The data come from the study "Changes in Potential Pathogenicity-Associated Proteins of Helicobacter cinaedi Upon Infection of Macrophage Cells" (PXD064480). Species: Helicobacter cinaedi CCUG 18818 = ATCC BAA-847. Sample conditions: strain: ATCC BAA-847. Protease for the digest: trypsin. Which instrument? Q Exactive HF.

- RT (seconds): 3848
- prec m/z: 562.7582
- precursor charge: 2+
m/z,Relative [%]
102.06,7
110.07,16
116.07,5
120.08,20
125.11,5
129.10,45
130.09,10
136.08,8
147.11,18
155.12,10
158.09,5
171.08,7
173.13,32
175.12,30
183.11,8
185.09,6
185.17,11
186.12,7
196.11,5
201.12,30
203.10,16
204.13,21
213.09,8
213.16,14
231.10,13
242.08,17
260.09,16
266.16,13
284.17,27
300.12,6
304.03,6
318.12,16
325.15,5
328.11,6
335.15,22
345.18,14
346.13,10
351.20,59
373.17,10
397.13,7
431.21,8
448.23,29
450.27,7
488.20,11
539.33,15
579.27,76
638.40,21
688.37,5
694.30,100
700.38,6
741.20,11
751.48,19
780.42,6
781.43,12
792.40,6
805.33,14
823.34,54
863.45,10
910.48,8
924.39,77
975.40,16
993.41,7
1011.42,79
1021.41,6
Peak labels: imm(E) = 102.06, y1-NH3 = 158.09, a2 = 173.13, y1 = 175.12, b2-H2O = 183.11, b2 = 201.12, int. TE-CO = 203.10, int. TE-H2O = 213.09, int. TE = 231.10, y2-NH3 = 318.12, int. TED-H2O = 328.11, y2 = 335.15, int. TED = 346.13, b4 = 431.21, y3 = 448.23, y4 = 579.27, y5 = 694.30, y6-H2O = 805.33, y6 = 823.34, y7 = 924.39, y8-H2O = 993.41, y8 = 1011.42
Peptide: LSTEDMLC(cam)R
Posterior probability: 99%
Precursor error: +1.5 ppm; Explained intensity: 54%; Backbone bonds with an ion: 8 of 8; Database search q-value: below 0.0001; Residues the ladder does not order: none